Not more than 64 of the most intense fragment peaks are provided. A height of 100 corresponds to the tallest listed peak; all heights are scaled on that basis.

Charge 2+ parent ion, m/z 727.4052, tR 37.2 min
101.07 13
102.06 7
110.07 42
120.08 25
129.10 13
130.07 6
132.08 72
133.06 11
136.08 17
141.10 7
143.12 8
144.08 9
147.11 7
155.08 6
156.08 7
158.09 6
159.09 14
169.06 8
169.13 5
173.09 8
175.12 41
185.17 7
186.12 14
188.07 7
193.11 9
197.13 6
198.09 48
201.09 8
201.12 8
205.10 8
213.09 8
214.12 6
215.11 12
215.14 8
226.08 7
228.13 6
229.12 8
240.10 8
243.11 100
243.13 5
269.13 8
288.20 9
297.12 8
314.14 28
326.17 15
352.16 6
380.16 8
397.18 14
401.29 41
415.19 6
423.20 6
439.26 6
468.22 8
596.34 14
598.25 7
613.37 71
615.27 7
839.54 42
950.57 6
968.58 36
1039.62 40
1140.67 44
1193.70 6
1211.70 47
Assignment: [Carbamidomethyl]-GQATAELLPDIIR
Reliability: 65%
Measured neutral mass: 1452.796 Da
Fragment annotation: {"imm(Q)": 101.07, "imm(E)": 102.06, "AT-H2O internal": 155.08, "y1-NH3": 158.09, "AT internal": 173.09, "y1": 175.12, "AE internal": 201.09, "DI-CO internal": 201.12, "PD internal": 213.09, "a2": 215.11, "EL-CO internal": 215.14, "b2-NH3": 226.08, "DI internal": 229.12, "b2": 243.11, "EL internal": 243.13, "y2": 288.20, "b3-NH3": 297.12, "b3": 314.14, "LPD internal": 326.17, "b4-H2O": 397.18, "y3": 401.29, "LLPD internal": 439.26, "b5-H2O": 468.22, "y5-NH3": 596.34, "b6-NH3": 598.25, "y5": 613.37, "b6": 615.27, "y7": 839.54, "y8-H2O": 950.57, "y8": 968.58, "y9": 1039.62, "y10": 1140.67, "y11-H2O": 1193.70, "y11": 1211.70}

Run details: Biological source: Methylomonas sp. Sample details: strain: DH-1; material: cells; medium: nitrate mineral salts medium with 20% methane. Proteins were subjected to digestion with trypsin. Peptides were fragmented with HCD and the spectra were recorded on Q Exactive Plus.